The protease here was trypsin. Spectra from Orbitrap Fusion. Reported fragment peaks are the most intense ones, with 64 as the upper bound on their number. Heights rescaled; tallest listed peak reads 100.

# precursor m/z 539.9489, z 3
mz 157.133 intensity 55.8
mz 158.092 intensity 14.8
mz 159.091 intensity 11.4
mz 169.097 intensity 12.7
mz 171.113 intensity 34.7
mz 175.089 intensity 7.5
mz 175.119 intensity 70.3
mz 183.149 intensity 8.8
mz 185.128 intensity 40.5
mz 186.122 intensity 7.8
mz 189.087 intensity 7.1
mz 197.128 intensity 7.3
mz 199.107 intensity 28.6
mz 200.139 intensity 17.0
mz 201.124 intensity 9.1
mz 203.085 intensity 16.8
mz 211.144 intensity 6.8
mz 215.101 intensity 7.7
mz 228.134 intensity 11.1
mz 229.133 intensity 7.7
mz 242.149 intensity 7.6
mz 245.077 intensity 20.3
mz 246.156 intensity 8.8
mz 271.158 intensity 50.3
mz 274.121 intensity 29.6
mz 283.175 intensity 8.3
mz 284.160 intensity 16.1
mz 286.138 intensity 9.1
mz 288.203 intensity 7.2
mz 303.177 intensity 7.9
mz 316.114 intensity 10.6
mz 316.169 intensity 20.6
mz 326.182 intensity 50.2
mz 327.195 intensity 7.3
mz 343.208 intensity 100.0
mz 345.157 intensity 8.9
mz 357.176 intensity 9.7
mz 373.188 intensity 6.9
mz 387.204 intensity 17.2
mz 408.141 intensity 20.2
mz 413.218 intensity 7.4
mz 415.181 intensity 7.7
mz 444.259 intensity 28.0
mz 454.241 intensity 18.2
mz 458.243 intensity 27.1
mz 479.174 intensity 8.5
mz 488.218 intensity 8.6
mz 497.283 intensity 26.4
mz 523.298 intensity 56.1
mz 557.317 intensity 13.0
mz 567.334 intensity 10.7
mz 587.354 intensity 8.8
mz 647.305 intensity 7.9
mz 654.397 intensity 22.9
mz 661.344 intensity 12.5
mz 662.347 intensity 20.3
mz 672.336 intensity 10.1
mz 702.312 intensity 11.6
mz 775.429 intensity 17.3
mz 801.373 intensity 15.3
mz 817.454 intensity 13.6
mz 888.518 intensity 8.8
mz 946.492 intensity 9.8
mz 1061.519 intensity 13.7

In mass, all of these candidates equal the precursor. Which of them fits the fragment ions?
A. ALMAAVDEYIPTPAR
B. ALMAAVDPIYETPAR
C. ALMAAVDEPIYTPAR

It's A: ALMAAVDEYIPTPAR. A count of matched b and y ions gives 16 for A, 12 for B and 14 for C.

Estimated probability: 99%
Peak assignments: a2 157.133, y1-NH3 158.092, int. PA 169.097, int. AV 171.113, int. MA-CO 175.089, y1 175.119, int. IP-CO 183.149, b2 185.128, int. PT 199.107, int. MA 203.085, int. IP 211.144, int. VD 215.101, y2-NH3 229.133, int. AAV 242.149, int. DE 245.077, y2 246.156, y5++ 271.158, int. MAA 274.121, int. AVD 286.138, b3 316.169, y3-NH3 326.182, y3 343.208, int. AAVD 357.176, int. MAAV 373.188, b4 387.204, int. DEY 408.141, int. AVDE 415.181, y4 444.259, b5 458.243, y5-H2O 523.298, b6 557.317, y6 654.397, b7 672.336, b8 801.373, y7 817.454, y8 946.492, y9 1061.519